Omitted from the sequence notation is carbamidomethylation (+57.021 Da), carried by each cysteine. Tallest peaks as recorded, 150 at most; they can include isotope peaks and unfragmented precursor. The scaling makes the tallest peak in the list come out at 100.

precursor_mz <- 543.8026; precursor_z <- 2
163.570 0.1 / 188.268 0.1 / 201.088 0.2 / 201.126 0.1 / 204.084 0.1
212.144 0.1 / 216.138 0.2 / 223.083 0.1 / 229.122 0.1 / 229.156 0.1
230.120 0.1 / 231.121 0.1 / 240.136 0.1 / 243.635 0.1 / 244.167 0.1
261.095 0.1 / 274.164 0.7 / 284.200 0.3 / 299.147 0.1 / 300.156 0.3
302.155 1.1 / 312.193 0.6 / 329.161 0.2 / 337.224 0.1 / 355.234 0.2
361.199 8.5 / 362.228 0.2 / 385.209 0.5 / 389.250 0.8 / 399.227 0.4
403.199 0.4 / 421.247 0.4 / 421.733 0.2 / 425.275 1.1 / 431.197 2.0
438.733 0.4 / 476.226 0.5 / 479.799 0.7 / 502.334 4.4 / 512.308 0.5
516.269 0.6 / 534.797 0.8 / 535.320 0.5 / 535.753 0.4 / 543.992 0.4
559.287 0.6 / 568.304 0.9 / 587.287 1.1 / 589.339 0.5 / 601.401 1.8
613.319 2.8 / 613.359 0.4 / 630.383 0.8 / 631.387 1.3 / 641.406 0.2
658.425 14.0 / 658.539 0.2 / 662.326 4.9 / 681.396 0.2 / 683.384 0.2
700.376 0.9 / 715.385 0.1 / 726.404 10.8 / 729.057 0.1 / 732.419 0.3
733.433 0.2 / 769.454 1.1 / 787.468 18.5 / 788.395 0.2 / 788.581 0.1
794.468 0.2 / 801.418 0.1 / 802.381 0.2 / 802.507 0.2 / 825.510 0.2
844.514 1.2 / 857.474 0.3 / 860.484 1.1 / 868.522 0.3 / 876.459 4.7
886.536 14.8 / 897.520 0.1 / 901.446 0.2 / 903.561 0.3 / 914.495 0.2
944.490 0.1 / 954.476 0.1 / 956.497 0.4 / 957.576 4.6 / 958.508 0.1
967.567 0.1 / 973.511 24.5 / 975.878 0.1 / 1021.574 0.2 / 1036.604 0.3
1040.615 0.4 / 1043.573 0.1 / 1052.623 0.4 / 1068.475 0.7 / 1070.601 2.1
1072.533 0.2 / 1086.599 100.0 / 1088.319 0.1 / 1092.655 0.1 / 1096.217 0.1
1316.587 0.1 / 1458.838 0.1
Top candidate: IPK[hydroxyisobutyryl]SVDWR, probability 0.90
Modifications: hydroxyisobutyrylation on K3 | Mass error: +3.4 ppm | Source protein: Procathepsin L (Ctsl, P06797) | Residues: 114-121 | Species: Mus musculus | Observed mass: 1085.591 Da | Order not fixed by the main ion series: W7-R8
Assignments: {"361.20": "y2", "399.23": "internal PK[hydroxyisobutyryl]S", "425.28": "b3", "438.73": "y6++", "476.23": "y3", "512.31": "b4", "516.27": "internal K[hydroxyisobutyryl]SVD", "534.80": "p-H2O++", "613.32": "internal PK[hydroxyisobutyryl]SVD", "662.33": "y5", "726.40": "b6", "876.46": "y6", "973.51": "y7", "1086.60": "p"}

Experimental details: The analysed material came from Mus musculus. The sample: material: kidney. Digested with trypsin. The measurements were made on timsTOF Pro. These are deconvoluted peaks, so an ion of higher charge, the precursor included, can appear at its 1+ m/z.